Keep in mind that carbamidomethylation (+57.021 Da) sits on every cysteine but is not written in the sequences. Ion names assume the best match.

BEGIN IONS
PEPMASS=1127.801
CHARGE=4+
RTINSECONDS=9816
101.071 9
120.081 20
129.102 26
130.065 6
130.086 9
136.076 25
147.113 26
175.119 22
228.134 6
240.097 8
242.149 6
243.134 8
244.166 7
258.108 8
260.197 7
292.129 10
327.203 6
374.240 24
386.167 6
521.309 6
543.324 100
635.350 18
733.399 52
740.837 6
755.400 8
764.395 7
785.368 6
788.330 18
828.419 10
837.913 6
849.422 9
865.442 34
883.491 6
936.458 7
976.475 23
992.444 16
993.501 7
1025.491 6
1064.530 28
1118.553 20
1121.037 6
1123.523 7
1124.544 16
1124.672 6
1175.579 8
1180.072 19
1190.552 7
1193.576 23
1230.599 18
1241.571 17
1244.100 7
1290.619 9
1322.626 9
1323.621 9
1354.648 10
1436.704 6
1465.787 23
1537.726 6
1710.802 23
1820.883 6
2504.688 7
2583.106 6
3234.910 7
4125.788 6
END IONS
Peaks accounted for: y1 at 147.11 | y2 at 260.20 | y3 at 374.24 | y4 at 521.31 | y5 at 635.35 | y6 at 764.40 | y7 at 865.44 | y8 at 993.50 | y9 at 1064.53 | y10 at 1193.58 | y11 at 1322.63 | y15 at 1820.88 | b2 at 292.13 | b15 2+ at 828.42 | b17 2+ at 936.46 | b21 2+ at 1123.52 | b22 2+ at 1180.07 | b23 2+ at 1244.10 | y1-H2O at 129.10 | y1-NH3 at 130.09 | y8-NH3 at 976.48 | y10-H2O at 1175.58 | int(QQE) at 386.17 | immonium Q at 101.07 | immonium F at 120.08 | immonium Y at 136.08 | y11 13C at 1323.62
Top candidate: YQGLQQQEAKPDGLVTDSSAELQSLEQQLEEAQTENFNIK via the M+1 peak
How sure: 90%
Close rivals: nothing close
Calculated mass: 4506.1674 Da | Matched intensity: 44% | Backbone bonds with an ion: 18 of 39 | Protein match: Early endosome antigen 1 (EEA1, Q15075) | Location: 116-155 | Organism: Homo sapiens | Stretches of unproven order: Y1-Q2, G3-V15, T16-D17, S18-E21, S24-L25, E26-L29

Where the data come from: This sample is of Homo sapiens origin. The study tests whether neural progenitor cells derived from patient induced pluripotent stem cells model a homoplasmic MT-ATP6 mitochondrial DNA mutation, and uses them for phenotype-based drug screening. The proteomics runs profile seven cell samples, each measured as a single unfractionated run and as strong cation exchange fractions. Sample conditions: method: strong cation exchange fractionation; extract: strong cation exchange peptide fraction; fraction: SCX fraction 4. Digestion: trypsin. Spectra were acquired by HCD fragmentation.